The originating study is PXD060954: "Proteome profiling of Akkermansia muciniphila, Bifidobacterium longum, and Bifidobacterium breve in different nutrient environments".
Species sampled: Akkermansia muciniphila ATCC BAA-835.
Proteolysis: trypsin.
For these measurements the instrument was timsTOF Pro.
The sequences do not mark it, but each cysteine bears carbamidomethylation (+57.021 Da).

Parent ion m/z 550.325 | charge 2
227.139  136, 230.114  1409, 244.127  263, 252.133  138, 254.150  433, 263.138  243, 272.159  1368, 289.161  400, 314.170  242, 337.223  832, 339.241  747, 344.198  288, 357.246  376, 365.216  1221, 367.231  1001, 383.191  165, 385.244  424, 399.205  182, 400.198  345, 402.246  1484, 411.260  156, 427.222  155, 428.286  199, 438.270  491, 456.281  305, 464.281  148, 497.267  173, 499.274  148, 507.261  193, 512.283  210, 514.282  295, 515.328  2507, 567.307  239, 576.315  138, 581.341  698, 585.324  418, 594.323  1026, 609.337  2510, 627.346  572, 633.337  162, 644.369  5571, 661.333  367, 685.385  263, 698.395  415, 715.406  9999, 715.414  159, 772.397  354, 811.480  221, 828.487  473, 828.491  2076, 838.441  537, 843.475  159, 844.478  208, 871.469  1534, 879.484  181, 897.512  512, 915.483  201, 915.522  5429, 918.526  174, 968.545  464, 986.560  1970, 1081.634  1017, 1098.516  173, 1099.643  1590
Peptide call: LASLAELLNR
Confidence in the match: very strong
Mods: none
Formula: C48H86N14O15
Share of listed intensity explained: 68%
Cleavages seen: 8 of 9
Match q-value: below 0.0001
Protein: YicC family protein (Amuc_1488, B2UL37)
Protein positions: 84-93
Measured neutral mass: 1098.635 Da
Peaks accounted for: 715.41 is y6; 644.37 is y5; 915.52 is y8; 515.33 is y4; 828.49 is y7; 986.56 is y9; 1099.64 is prec; 402.25 is y3; 272.16 is b3; 367.23 is b4-18; 627.35 is y5-17; 897.51 is y8-18; 438.27 is b5-18; 968.55 is y9-18; 254.15 is b3-18; 385.24 is b4; 585.32 is b6; 289.16 is y2; 357.25 is a4; 456.28 is b5; 314.17 is int LAE; 567.31 is b6-18; 811.48 is b8; 428.29 is a5